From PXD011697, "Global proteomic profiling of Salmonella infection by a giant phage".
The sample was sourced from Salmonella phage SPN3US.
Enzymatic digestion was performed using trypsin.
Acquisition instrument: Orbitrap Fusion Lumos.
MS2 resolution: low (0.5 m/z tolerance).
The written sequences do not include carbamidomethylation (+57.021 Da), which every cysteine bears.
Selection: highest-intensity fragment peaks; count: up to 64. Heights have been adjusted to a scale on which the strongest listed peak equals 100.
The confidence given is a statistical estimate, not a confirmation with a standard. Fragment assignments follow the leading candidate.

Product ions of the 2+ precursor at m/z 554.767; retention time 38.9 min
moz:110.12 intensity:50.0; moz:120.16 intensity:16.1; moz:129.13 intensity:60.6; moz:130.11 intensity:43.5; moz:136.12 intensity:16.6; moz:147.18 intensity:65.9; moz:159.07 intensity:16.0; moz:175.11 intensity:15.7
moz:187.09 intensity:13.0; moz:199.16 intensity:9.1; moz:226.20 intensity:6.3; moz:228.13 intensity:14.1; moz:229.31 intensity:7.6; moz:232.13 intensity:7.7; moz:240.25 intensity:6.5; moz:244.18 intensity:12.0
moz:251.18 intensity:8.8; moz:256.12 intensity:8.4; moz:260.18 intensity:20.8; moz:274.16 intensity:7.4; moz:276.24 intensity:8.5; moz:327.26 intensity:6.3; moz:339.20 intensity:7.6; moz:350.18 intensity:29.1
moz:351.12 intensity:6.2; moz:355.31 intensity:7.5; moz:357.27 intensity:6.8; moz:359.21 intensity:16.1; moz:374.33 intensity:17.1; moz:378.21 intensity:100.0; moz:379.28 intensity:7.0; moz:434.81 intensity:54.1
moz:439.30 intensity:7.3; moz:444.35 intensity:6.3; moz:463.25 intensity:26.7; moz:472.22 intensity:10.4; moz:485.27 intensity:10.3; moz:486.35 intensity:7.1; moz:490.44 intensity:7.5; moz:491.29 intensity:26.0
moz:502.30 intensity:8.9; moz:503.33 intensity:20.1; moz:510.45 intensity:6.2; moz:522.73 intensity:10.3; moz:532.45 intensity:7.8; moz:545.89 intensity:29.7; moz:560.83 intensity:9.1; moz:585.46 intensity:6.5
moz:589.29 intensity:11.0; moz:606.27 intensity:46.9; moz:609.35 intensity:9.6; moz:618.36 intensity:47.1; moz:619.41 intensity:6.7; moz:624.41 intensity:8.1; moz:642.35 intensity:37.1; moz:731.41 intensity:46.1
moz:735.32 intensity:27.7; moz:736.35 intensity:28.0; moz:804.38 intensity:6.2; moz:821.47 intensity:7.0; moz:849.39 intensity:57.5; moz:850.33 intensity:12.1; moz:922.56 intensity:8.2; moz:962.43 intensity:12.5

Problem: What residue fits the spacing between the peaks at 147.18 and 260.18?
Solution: The two peaks differ by 113.00; this matches leucine or isoleucine (L/I), residue mass 113.08.

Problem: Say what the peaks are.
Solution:
147.18 y1
260.18 y2
374.33 y3
503.33 y4
618.36 y5
731.41 y6
434.81 y7²⁺
378.21 b3
491.29 b4
606.27 b5
735.32 b6
849.39 b7
962.43 b8
129.13 y1-H2O
485.27 y4-H2O
589.29 b5-NH3
350.18 a3
463.25 a4
821.47 a7
545.89 precursor-H2O²⁺
110.12 immonium H
379.28 b3+i
619.41 y5+i
850.33 b7+i

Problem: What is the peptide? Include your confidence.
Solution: [-17.0265]-QEHLDENLK
How sure: 0.99

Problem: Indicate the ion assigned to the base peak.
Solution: Assignment for m/z 378.21: b3, i.e. the first 3 residues (QEH), charge 1+.

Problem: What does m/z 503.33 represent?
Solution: Identity of m/z 503.33: y4 - the last 4 residues (ENLK), charge 1+.